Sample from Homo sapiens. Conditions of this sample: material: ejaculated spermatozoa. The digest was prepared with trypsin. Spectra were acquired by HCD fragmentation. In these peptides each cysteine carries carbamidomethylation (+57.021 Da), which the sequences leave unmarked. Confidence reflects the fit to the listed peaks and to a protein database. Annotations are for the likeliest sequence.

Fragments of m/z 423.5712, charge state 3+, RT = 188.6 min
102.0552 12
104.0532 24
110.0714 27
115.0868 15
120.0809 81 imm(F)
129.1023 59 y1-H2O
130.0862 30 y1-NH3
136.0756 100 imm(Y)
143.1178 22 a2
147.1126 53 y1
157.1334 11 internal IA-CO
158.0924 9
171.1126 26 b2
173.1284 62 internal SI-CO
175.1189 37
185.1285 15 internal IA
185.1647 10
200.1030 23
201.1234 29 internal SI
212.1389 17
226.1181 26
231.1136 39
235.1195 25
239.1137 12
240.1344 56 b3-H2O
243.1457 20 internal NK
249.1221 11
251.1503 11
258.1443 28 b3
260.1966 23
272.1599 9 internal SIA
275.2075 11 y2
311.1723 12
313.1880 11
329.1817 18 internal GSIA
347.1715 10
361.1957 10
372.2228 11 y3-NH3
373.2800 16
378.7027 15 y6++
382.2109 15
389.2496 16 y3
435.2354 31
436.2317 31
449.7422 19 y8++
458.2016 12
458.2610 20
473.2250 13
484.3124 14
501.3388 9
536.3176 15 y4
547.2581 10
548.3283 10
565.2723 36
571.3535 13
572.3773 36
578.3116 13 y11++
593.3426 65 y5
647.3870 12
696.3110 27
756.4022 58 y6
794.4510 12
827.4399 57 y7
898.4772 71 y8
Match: LGSIAAYGFNKK
Estimated probability: 99%
PTMs: none
Calculated mass: 1267.6925 Da
Bonds covered: 11 of 11
Protein's organism: Homo sapiens
Residues whose order the peaks leave open: none